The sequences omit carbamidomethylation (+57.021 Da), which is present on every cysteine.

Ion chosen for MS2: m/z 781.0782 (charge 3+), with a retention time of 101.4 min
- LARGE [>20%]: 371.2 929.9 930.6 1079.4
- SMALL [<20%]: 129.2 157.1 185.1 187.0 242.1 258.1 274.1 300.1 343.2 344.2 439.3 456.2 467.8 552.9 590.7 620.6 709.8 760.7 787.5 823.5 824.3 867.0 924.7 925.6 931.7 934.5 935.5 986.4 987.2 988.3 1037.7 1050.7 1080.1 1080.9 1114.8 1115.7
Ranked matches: {"IAGEIPDLDRVIDFPWTEVR": "99%"}
Molecular formula: C107H165N27O32; Bond coverage: 10 of 19; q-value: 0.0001; Residues the ladder does not order: P6-D7, L8-D9, R10-D13, P15-E18, V19-R20
Peak labels:
* 274.1 = y2
* 787.5 = y6
* 934.5 = y7
* 823.5 = y13++
* 929.9 = y15++
* 986.4 = y16++
* 1050.7 = y17++
* 1079.4 = y18++
* 1114.8 = y19++
* 185.1 = b2
* 242.1 = b3
* 371.2 = b4
* 924.7 = b9
* 157.1 = a2 or y1-H2O
* 925.6 = b9 iso1
* 935.5 = y7 iso1

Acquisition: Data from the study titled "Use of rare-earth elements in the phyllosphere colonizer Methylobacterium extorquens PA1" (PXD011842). Organism(s): Methylorubrum extorquens PA1. Recorded for this sample: strain: PA1; material: bacterial cells. The protease used was trypsin. The peptide ions were fragmented by HCD; the mass spectrometer was Orbitrap Fusion. Fragments were measured at unit resolution, so match them within 0.5 m/z.